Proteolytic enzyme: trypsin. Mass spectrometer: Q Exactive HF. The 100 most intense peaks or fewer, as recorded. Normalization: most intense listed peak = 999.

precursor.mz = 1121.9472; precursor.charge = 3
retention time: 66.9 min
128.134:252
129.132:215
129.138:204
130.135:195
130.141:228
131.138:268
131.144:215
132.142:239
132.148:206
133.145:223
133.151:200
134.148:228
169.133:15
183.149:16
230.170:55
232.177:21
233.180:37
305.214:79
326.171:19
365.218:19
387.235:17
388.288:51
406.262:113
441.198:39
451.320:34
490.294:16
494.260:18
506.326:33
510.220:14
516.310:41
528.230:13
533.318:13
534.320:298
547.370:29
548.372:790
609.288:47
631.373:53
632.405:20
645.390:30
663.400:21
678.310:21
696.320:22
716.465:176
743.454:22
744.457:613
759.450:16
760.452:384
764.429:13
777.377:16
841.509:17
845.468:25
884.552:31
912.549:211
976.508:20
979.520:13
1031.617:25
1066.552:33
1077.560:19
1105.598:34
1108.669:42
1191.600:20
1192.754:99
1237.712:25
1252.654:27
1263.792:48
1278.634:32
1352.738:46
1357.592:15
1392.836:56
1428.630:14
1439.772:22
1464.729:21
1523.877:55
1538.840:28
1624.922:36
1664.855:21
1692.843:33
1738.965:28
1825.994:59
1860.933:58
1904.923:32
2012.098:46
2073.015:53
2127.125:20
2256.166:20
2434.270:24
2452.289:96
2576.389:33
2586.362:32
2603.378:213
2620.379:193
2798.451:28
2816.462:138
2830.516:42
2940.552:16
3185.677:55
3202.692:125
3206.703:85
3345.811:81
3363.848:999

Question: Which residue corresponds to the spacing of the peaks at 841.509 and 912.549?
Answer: A residue mass of 71.037, that of alanine (A), matches the observed gap of 71.040.

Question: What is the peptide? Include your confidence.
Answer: (+304.21)-TQPIPAPVEDSVSNTMEAK(+304.21)PDPK(+304.21) (secure, 99%)

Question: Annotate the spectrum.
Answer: 3363.85 precursor, 548.37 y2, 744.46 b4, 760.45 y4, 534.32 b2, 131.14 reporter, 128.13 reporter, 132.14 reporter, 130.14 reporter, 134.15 reporter, 133.15 reporter, 131.14 reporter, 129.13 reporter, 912.55 b6, 132.15 reporter, 129.14 reporter, 133.15 reporter, 130.14 reporter, 2620.38 y19, 716.47 a4, 2816.46 b21, 406.26 b1, 1192.75 y5, 2452.29 y17, 305.21 intact tag, 1825.99 y11, 1392.84 y7, 1523.88 y8, 631.37 b3, 1263.79 y6, 609.29 internal-PAPVED, 1352.74 b10, 2012.10 y13, 1108.67 b8, 2830.52 y21, 516.31 b2-H2O, 441.20 internal-PVED, 1624.92 y9, 451.32 y1, 506.33 a2, 2586.36 b19-H2O, 884.55 a6, 645.39 y3-H2O, 1538.84 b12, 2798.45 b21-H2O, 1738.97 y10, 1237.71 b9, 2434.27 y17-H2O, 1439.77 b11, 663.40 y3, 2256.17 y15, 632.41 y6++, 2127.13 y14, 326.17 internal-PVE, 365.22 internal-PAPV, 494.26 internal-PAPVE, 841.51 b5, 2940.55 y22-H2O, 764.43 internal-MEAK(+304.21), 528.23 internal-PVEDS

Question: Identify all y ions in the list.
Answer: y1, y2, y3, y4, y5, y6, y7, y8, y9, y10, y11, y13, y14, y15, y17, y19 and y21.

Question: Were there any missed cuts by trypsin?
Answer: Zero.

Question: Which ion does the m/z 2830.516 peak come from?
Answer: m/z 2830.516: y21, the last 21 residues (PIPAPVEDSVSNTMEAKPDPK), charge 1+.

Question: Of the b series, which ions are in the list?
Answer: b1, b2, b3, b4, b5, b6, b8, b9, b10, b11, b12 and b21.